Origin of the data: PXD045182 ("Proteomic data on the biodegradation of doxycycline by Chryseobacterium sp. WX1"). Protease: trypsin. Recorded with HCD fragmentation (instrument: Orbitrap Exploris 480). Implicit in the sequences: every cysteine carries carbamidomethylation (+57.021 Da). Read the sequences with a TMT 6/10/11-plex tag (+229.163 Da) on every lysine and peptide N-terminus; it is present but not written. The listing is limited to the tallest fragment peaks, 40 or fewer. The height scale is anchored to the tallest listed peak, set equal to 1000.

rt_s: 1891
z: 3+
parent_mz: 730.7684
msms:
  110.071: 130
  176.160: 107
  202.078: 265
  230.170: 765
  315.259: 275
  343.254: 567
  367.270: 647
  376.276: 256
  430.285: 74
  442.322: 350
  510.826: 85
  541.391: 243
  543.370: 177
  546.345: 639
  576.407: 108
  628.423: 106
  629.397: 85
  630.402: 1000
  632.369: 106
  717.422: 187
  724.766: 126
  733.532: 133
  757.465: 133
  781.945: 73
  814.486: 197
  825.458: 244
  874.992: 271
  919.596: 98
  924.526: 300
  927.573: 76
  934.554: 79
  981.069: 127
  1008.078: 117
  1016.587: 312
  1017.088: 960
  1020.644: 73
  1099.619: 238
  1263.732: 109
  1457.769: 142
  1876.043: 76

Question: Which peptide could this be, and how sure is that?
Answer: IVVSQ[Deamidated]GLGDATADKK
ID confidence: very high, 99%

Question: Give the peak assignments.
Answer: 376.276 is y1, 733.532 is y2, 367.270 is y2++, 919.596 is y4, 1020.644 is y5, 510.826 is y5++, 546.345 is y6++, 1263.732 is y8, 632.369 is y8++, 717.422 is y10++, 781.945 is y11++, 825.458 is y12++, 874.992 is y13++, 924.526 is y14++, 343.254 is b1, 442.322 is b2, 541.391 is b3, 628.423 is b4, 757.465 is b5, 814.486 is b6, 927.573 is b7, 1099.619 is b9, 1457.769 is b13, 315.259 is a1, 724.766 is precursor-H2O+++, 230.170 is cleaved tag